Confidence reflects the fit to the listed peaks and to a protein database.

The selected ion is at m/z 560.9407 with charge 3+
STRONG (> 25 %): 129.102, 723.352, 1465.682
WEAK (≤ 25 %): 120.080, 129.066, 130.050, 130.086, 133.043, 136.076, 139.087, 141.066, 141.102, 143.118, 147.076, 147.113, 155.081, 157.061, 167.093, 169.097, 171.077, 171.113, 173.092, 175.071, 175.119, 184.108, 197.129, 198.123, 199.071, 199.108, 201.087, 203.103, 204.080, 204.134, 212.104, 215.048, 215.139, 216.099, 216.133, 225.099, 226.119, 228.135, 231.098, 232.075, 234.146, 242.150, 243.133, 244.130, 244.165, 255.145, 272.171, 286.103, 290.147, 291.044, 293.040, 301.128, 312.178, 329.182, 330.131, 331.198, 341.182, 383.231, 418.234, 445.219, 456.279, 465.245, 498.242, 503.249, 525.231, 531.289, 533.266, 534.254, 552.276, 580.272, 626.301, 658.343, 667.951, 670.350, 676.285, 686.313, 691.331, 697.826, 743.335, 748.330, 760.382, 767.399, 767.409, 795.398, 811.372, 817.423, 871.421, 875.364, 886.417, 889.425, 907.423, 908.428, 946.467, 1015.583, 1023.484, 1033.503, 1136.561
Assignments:
ion	m/z
immonium Y	136.076
y1	175.119
b2-H2O	198.123
b2-NH3	199.108
b2	216.133
y2	312.178
internal KAE	329.182
internal AEE	330.131
y4	498.242
y5	626.301
b6	658.343
y11++	697.826
y6	723.352
a7	767.409
b7	795.398
y7	886.417
y8	1023.484
y9	1136.561
y12	1465.682
Peptide call: SKAEELHYPQGEHR
Probability correct: 0.99
Modifications: none
Theoretical neutral mass: 1679.8016 Da
Error: -0.8 ppm
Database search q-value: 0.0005
Protein match: Reticulocalbin-2 (Rcn2, Q8BP92)
Protein positions: 26-39
Species: Mus musculus
Observed mass: 1679.800 Da
Stretches of unproven order: S1-K2, G11-E12

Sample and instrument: This sample is of Mus musculus origin. Protease for the digest: trypsin. Instrument: timsTOF. Processing: isotope clusters collapsed and converted to charge 1; other peaks left as measured.